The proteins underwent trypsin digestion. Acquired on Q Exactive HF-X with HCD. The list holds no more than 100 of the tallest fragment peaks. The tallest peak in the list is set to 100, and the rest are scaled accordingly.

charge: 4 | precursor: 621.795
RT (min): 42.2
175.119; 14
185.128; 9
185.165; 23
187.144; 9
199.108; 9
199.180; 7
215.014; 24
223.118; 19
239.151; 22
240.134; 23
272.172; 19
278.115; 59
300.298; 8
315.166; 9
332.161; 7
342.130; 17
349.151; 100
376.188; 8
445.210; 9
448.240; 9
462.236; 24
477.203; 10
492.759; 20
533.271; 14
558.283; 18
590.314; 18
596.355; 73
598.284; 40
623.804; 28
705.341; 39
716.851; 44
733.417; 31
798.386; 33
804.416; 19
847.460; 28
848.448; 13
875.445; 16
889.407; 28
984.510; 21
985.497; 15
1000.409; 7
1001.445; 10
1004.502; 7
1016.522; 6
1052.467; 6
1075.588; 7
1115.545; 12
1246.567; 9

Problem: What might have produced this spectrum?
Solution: KQPEDYQYSVMMHNHPNLPR
Estimated confidence: 99%

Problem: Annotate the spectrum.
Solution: 175.12 = y1, 239.15 = b2-H2O, 240.13 = b2-NH3, 272.17 = y2, 342.13 = internal PED, 445.21 = b7++, 492.76 = y8++, 558.28 = y9++, 596.36 = y5, 598.28 = b5, 623.80 = y10++, 716.85 = y12++, 733.42 = y6, 798.39 = y13++, 847.46 = y7, 889.41 = b7, 984.51 = y8, 1001.45 = y16++, 1052.47 = b8, 1115.55 = y9

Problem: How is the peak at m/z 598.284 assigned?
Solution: m/z 598.284 = b5; the first 5 residues (KQPED), charge 1+.

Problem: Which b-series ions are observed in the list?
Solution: b5, b7 and b8.

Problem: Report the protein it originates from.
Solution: transketolase (PF3D7_0610800, C6KSV3), residues 596 to 615.